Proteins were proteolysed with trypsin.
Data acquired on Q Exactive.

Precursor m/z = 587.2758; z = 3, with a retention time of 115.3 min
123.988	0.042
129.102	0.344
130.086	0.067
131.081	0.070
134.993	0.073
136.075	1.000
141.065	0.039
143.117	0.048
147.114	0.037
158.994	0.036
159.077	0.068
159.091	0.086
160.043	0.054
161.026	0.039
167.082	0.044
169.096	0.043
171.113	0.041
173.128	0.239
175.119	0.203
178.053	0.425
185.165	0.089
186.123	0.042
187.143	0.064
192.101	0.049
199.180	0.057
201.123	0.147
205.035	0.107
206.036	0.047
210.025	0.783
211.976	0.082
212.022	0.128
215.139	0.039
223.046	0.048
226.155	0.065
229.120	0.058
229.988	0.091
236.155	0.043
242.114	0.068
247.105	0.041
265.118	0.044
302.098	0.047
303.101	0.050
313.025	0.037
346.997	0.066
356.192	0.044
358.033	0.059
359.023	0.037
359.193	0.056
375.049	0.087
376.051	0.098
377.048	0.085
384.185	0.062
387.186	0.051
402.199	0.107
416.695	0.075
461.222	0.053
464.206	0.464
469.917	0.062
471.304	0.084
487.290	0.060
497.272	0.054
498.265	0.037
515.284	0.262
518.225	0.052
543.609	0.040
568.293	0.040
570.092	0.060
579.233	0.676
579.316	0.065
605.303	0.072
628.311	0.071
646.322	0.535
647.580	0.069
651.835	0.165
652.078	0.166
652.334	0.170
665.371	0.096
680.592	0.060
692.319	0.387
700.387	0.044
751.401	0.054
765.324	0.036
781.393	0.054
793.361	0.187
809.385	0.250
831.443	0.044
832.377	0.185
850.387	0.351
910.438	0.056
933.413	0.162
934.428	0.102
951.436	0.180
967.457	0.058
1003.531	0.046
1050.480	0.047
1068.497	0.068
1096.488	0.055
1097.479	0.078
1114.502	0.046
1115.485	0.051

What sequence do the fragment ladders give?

The precursor's neutral mass is 1758.806 Da, given m/z 587.2758 and charge 3+.

Series: y; read from: C-terminus; start: water plus a proton (19.018):
y1 175.119: +156.101 = R
y3 464.206: +289.087 = a gap that fits C(+57.02) + E (order open)
y4 579.233: +115.027 = D
y5 692.319: +113.086 = L/I
y6 793.361: +101.042 = T
y7 850.387: +57.026 = G
y8 951.436: +101.049 = T
y9 1114.502: +163.066 = Y
Gap from the last y ion to MH+: 645.31 = a gap, not read here

b series, read from the N-terminus, beginning at a proton (1.007):
b2 186.123: +185.116 = a gap that fits G + K (order open)
b4 402.199: +216.076 = a gap that fits D + T, or E + S (order open)
b5 515.284: +113.085 = L/I
b6 646.322: +131.038 = M
b7 809.385: +163.063 = Y
b8 910.438: +101.053 = T
b9 967.457: +57.019 = G
b10 1068.497: +101.040 = T

Putting the steps together: [185.116][216.076]LMYTGTLD[289.087]R. This is not a full sequence. Read L as L or I.

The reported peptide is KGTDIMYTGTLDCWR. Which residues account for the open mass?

185.116 Da is KG, whose residues add up to 185.116.
216.076 Da is TD, whose residues add up to 216.075.
289.087 Da is CW, whose residues add up to 289.088.
The whole peptide comes to 1758.807 Da, against 1758.806 measured.

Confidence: secure
Assigned peaks:
y1 +R	175.119
y3 +CW	464.206
y4 +D	579.233
y5 +L	692.319
y6 +T	793.361
y7 +G	850.387
y8 +T	951.436
y9 +Y	1114.502
b2 +KG	186.123
b4 +TD	402.199
b5 +I	515.284
b6 +M	646.322
b7 +Y	809.385
b8 +T	910.438
b9 +G	967.457
b10 +T	1068.497
y7-H2O	832.377
y7-H2O++	416.695
y8-H2O	933.413
y9-H2O	1096.488
y9-NH3	1097.479
b2-NH3	169.096
b4-H2O	384.185
b5-H2O	497.272
b6-H2O	628.311
b10-H2O	1050.480
a5	487.290
a7	781.393
internal-GT-CO	131.081
internal-GT-H2O	141.065
internal-GT	159.077
internal-TL-CO	187.143
internal-DI-CO	201.123
internal-TL	215.139
internal-DI	229.120
internal-YT-H2O	247.105
internal-YT	265.118
internal-GTDI	387.186
Imm-Y	136.075
Imm-W	159.091